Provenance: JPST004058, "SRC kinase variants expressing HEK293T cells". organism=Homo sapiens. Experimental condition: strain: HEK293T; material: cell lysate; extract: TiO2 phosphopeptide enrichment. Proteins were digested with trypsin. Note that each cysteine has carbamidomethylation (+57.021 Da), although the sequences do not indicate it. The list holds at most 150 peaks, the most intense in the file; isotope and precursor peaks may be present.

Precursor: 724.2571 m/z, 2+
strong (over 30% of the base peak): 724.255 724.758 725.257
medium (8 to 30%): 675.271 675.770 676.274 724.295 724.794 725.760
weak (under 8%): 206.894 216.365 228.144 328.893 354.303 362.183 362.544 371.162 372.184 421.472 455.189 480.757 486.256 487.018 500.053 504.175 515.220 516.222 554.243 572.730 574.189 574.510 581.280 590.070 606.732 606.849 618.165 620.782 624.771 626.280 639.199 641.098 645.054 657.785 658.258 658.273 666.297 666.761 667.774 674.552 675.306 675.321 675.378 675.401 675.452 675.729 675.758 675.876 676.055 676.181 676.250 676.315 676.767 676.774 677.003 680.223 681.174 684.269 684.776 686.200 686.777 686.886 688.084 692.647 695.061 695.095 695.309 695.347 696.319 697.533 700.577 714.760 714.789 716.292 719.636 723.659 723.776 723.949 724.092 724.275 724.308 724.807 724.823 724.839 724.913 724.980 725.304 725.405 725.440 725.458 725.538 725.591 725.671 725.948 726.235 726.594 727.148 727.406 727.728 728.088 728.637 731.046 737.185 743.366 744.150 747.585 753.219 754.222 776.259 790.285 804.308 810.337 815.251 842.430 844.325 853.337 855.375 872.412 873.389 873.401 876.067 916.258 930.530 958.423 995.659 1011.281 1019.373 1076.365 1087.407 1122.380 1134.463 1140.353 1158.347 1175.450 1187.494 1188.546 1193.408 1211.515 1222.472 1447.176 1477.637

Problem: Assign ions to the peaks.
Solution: 695.309 = y5; 810.337 = y6; 228.144 = b2; 916.258 = b6; 1158.347 = b8; 515.220 = y4-17; 1122.380 = y8-98; 1193.408 = y9-98; 1140.353 = b8-18; 675.271 = p-98(2+); 724.255 = p(2+); 696.319 = y5 iso1

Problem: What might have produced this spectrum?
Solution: RAS(+79.97)Y(+79.97)DYNQDR
Confidence: high

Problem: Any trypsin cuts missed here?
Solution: 1: after R1.

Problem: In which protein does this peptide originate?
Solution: Msx2-interacting protein (SPEN, Q96T58), residues 621 to 630.

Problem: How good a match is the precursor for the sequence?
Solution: A theoretical m/z of 724.2556 puts the error at +2.1 ppm.

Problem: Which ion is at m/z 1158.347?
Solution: The ion b8 accounts for m/z 1158.347: the first 8 residues (RASYDYNQ), charge 1+.